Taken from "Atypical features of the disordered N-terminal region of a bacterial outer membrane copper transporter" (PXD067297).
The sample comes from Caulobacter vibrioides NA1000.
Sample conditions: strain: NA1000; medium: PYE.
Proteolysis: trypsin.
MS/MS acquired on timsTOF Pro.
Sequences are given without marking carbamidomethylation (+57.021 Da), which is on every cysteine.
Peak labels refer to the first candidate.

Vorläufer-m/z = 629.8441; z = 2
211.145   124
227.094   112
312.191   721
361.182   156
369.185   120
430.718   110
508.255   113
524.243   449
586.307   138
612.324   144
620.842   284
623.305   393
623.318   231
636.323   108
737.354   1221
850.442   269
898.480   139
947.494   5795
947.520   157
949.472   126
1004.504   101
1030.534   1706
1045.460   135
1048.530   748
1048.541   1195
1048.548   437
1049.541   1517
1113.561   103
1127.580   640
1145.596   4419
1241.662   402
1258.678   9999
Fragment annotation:
361.182	y3+
524.243	y4+
623.318	y5+
737.354	y6+
369.185	y6++
850.442	y7+
947.494	y8+
1048.541	y9+
1145.596	y10+
211.145	b2+
312.191	b3+
1030.534	y9-H2O+
1127.580	y10-H2O+
620.842	parent-H2O++
1258.678	parent+
1049.541	y9+ M+1
Shortlist: {"IPTPINVYGER": "99%"}
Modifications: none
Calculated monoisotopic mass: 1257.6717 Da
From protein: Bifunctional protein PutA (putA, A0A0H3C5Q1)
Position in protein: 500-510
Organism: Caulobacter vibrioides